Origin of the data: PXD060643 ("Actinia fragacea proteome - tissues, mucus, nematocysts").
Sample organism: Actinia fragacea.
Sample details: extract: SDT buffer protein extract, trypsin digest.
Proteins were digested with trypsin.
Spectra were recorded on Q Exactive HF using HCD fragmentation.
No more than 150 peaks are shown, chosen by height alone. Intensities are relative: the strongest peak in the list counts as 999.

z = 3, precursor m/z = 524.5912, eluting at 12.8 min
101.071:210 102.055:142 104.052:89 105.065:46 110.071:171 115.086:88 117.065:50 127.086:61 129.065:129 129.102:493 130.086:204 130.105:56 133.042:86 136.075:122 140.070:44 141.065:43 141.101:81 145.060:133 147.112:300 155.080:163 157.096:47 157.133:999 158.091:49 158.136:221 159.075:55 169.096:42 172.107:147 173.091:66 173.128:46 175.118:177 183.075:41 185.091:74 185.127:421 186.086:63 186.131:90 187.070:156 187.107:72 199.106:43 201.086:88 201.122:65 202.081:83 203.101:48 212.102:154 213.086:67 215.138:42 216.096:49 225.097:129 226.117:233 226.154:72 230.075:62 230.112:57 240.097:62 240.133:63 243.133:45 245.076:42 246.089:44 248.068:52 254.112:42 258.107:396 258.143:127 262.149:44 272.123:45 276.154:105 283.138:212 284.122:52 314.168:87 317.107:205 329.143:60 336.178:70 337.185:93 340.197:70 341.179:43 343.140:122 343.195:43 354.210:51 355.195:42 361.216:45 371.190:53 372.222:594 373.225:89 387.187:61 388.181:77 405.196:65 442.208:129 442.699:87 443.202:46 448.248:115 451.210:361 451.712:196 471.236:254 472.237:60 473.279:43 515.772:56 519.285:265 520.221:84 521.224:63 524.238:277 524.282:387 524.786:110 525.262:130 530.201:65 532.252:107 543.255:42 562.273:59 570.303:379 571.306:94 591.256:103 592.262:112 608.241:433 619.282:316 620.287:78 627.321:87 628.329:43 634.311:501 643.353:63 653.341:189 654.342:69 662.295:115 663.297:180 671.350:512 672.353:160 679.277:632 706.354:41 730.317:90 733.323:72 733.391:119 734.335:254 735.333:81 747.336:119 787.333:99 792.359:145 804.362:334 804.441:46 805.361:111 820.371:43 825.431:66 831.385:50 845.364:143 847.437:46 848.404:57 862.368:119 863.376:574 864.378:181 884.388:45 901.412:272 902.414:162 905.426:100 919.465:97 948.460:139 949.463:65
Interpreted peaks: 101.071 -> imm. Q | 104.052 -> imm. M | 105.065 -> b2-NH3++ | 129.102 -> y1-H2O | 130.086 -> y1-NH3 | 130.105 -> y1-H2O isotope | 133.042 -> imm. C(cam) | 147.112 -> y1 | 226.154 -> b2 | 258.143 -> y2-NH3 | 283.138 -> int. PGQ | 336.178 -> b6++ | 340.197 -> b3 | 343.140 -> int. PNM | 354.210 -> y3-H2O | 355.195 -> y3-NH3 | 372.222 -> y3 | 373.225 -> y3 isotope | 442.208 -> y8-H2O++ | 442.699 -> y8-NH3++ | 443.202 -> y8-NH3++ isotope | 451.210 -> y8++ | 451.712 -> y8++ isotope | 471.236 -> b4 | 472.237 -> b4 isotope | 530.201 -> int. PGQSC(cam) | 532.252 -> y4 | 543.255 -> int. PNMVT | 570.303 -> b5 | 571.306 -> b5 isotope | 592.262 -> b11-NH3++ | 619.282 -> y5 | 620.287 -> y5 isotope | 643.353 -> a6 | 653.341 -> b6-H2O | 654.342 -> b6-H2O isotope | 671.350 -> b6 | 672.353 -> b6 isotope | 730.317 -> y6-NH3 | 747.336 -> y6 | 787.333 -> y7-NH3 | 804.362 -> y7 | 805.361 -> y7 isotope | 825.431 -> b8 | 884.388 -> y8-NH3 | 901.412 -> y8 | 902.414 -> y8 isotope
Rank 1: KPNMVTPGQSC(cam)PQK
Probability correct: 99%
PTMs: carbamidomethylation on C11
Elemental formula: C65H110N20O21S2
Specificity: one end was not made by the enzyme
Stretches of unproven order: K1-P2, P12-Q13